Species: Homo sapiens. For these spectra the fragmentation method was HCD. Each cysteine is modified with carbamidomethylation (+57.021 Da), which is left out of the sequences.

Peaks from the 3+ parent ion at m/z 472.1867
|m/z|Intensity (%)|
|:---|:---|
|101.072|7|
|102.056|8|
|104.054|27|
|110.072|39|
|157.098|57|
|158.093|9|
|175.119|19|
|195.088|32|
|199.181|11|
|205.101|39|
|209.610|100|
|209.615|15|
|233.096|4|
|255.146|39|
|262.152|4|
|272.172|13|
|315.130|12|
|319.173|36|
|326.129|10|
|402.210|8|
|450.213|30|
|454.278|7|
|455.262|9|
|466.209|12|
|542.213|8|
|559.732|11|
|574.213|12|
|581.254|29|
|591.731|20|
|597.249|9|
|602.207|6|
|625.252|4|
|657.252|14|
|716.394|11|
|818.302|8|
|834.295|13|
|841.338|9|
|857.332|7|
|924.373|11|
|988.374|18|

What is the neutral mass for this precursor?
1413.538 Da, the result of (m/z minus 1.00728) times 3.

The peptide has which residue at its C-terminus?
Arginine, R.

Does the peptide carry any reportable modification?
Yes, it carries oxidation on M5.

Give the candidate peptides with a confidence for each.
TMGHM[Oxidation]MEMMGSR
Assignment confidence: 0.90
Not ruled out: n/a

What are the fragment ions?
y1 (175.119); y2 (262.152); y3 (319.173); y4 (450.213); y5 (581.254); y7 (841.338); y8 (988.374); y10(2+) (591.731); y11(2+) (657.252); b2 (233.096); b5 (574.213); b7 (834.295); y1-NH3 (158.093); y8-CH4SO (924.373); y10-CH4SO(2+) (559.732); y11-CH4SO(2+) (625.252); a2 (205.101); internal-GH (195.088); internal-MGH (326.129); E immonium (102.056); M immonium (104.054); H immonium (110.072)